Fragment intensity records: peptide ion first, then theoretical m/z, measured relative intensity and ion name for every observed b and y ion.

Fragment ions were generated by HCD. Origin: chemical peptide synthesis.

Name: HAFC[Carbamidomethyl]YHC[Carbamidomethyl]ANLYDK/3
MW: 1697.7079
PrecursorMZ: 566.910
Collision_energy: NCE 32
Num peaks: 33
147.113 375 y1
209.103 597 b2
258.605 5 b4++
262.140 441 y2
356.172 83 b3
408.666 151 b6++
425.203 234 y3
442.203 17 y7++
488.681 204 b7++
510.732 117 y8++
516.202 141 b4
524.200 181 b8++
538.287 73 y4
581.221 999 b9++
592.264 32 y9++
637.763 337 b10++
652.330 64 y5
672.279 93 y10++
679.266 226 b5
719.295 27 b11++
723.367 166 y6
745.813 200 y11++
776.808 72 b12++
781.332 209 y12++
816.325 90 b6
883.398 277 y7
976.355 17 b7
1020.457 84 y8
1047.392 14 b8
1161.435 27 b9
1183.520 33 y9
1274.519 9 b10
1343.551 8 y10

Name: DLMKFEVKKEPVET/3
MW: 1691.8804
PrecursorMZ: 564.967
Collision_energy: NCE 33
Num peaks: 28
120.066 999 y1
229.118 629 b2
249.108 118 y2
360.159 89 b3
382.686 17 b6++
415.735 42 y7++
445.229 107 y4
465.269 162 y8++
488.254 56 b4
560.315 79 b9++
603.324 120 y10++
624.836 327 b10++
635.322 167 b5
667.372 159 y11++
673.363 366 b11++
702.367 111 y6
722.897 386 b12++
732.892 394 y12++
764.365 256 b6
787.418 298 b13++
830.462 60 y7
863.433 97 b7
929.530 34 y8
991.528 35 b8
1058.573 27 y9
1119.623 29 b9
1205.641 31 y10
1248.666 46 b10

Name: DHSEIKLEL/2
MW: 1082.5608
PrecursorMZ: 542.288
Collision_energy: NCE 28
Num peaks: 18
132.102 78 y1
235.088 37 b4++
253.093 999 b2
261.145 85 y2
340.125 114 b3
374.229 65 y3
412.219 94 b7++
469.168 179 b4
476.740 506 b8++
484.774 246 y8++
502.324 128 y4
582.252 307 b5
615.408 87 y5
710.347 148 b6
744.450 100 y6
823.431 165 b7
831.482 537 y7
952.473 63 b8

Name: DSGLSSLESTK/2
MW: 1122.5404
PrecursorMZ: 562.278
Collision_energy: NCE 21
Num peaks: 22
147.113 16 y1
203.066 158 b2
248.160 22 y2
260.088 164 b3
335.193 73 y3
373.172 268 b4
376.195 8 y7++
432.737 18 y8++
460.204 85 b5
461.248 40 y9++
464.235 66 y4
504.764 32 y10++
547.236 15 b6
577.319 72 y5
660.320 13 b7
664.351 237 y6
751.383 999 y7
789.362 19 b8
864.467 90 y8
876.395 8 b9
921.489 291 y9
977.442 2 b10

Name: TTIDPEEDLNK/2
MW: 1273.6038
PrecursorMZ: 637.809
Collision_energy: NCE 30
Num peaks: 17
147.113 69 y1
203.103 678 b2
261.156 68 y2
316.187 23 b3
374.240 58 y3
422.706 493 y7++
431.214 209 b4
480.219 68 y8++
489.267 71 y4
536.761 22 y9++
587.285 13 y10++
618.309 82 y5
747.352 59 y6
844.405 999 y7
959.432 486 y8
1072.516 286 y9
1173.563 13 y10

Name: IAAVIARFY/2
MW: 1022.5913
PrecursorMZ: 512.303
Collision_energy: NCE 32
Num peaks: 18
182.081 29 y1
185.128 846 b2
256.166 575 b3
329.150 49 y2
335.190 32 y5++
348.232 4 b7++
355.234 118 b4
384.724 12 y6++
420.242 2 y7++
468.318 7 b5
485.251 75 y3
556.288 475 y4
669.372 999 y5
695.456 31 b7
768.440 417 y6
839.477 976 y7
842.525 11 b8
910.515 470 y8

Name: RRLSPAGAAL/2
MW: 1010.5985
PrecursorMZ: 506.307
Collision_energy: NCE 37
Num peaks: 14
132.102 586 y1
203.139 571 y2
313.210 69 b2
341.211 145 b6++
369.722 646 b7++
405.241 999 b8++
426.294 40 b3
440.759 509 b9++
499.287 102 y6
681.415 40 b6
738.437 187 b7
809.474 171 b8
855.505 48 y9
880.511 68 b9

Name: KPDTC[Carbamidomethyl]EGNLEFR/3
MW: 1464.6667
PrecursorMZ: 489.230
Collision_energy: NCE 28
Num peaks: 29
161.597 5 y2++
175.119 105 y1
226.119 10 y3++
226.155 71 b2
282.661 119 y4++
301.634 33 b5++
322.187 904 y2
339.682 20 y5++
341.182 62 b3
366.155 108 b6++
368.193 10 y6++
394.666 57 b7++
442.230 211 b4
451.230 999 y3
451.687 102 b8++
508.229 81 b9++
512.729 9 y8++
563.253 4 y9++
564.314 647 y4
572.751 4 b10++
602.260 470 b5
669.293 9 y11++
678.357 286 y5
731.303 205 b6
735.378 285 y6
788.324 223 b7
864.421 47 y7
902.367 344 b8
1015.451 23 b9